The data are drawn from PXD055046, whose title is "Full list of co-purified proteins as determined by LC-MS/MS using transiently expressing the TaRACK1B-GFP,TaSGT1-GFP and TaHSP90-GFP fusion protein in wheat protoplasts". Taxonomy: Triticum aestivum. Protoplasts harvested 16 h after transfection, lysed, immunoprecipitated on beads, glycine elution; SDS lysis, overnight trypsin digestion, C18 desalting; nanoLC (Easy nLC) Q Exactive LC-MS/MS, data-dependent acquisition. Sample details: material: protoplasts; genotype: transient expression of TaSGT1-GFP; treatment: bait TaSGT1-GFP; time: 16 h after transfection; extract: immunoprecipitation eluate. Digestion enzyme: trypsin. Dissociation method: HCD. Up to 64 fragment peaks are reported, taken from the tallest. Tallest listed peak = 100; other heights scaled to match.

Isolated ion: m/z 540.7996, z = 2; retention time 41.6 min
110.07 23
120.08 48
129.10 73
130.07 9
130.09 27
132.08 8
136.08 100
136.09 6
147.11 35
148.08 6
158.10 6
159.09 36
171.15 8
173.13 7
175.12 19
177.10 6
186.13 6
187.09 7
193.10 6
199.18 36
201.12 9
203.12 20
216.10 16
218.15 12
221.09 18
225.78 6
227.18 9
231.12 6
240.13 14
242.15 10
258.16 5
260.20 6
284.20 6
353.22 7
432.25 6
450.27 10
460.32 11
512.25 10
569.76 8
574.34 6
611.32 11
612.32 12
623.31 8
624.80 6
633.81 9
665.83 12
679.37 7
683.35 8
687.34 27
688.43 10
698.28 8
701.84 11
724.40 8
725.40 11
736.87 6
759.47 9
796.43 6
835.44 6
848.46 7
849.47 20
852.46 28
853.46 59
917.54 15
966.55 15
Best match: YGTADISLLK
How sure: 99%
Chemical formula: C49H81N11O16; Precursor error: -1.5 ppm; Precursor neutral mass: 1079.585 Da; Residues the ladder does not order: D5-I6, S7-L8
Marked peaks: 129.10: y1-H2O | 130.09: y1-NH3 | 136.08: immonium Y | 147.11: y1 | 193.10: a2 | 221.09: b2 | 260.20: y2 | 450.27: y9-H2O 2+ | 460.32: y4 | 688.43: y6 | 759.47: y7 | 917.54: y9